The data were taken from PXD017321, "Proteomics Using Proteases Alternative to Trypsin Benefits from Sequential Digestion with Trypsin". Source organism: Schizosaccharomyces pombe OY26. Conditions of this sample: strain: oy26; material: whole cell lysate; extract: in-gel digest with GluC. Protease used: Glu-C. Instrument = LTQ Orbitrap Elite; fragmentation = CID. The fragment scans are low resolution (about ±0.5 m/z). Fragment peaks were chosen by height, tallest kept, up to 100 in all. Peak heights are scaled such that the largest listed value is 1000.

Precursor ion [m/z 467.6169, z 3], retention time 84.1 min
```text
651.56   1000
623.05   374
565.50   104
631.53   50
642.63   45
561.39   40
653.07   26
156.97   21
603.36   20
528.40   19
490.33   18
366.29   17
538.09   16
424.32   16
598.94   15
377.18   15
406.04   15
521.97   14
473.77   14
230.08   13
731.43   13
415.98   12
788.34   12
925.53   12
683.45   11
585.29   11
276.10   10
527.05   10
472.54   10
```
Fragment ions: 731.43 = y6; 565.50 = y10++; 623.05 = y11++ +D; 651.56 = y12++ +G; 156.97 = b2 +VG; 642.63 = y12-H2O++
Peptide candidates:
#1 VGDSVLVKIITKE	0.99
Mods: none | Theoretical neutral mass: 1399.8286 Da | Matched intensity: 80% | Backbone bonds with an ion: 4 of 12 | From protein: Probable proteasome subunit beta type-6 (pam1, Q9UQY2) | Observed mass: 1399.829 Da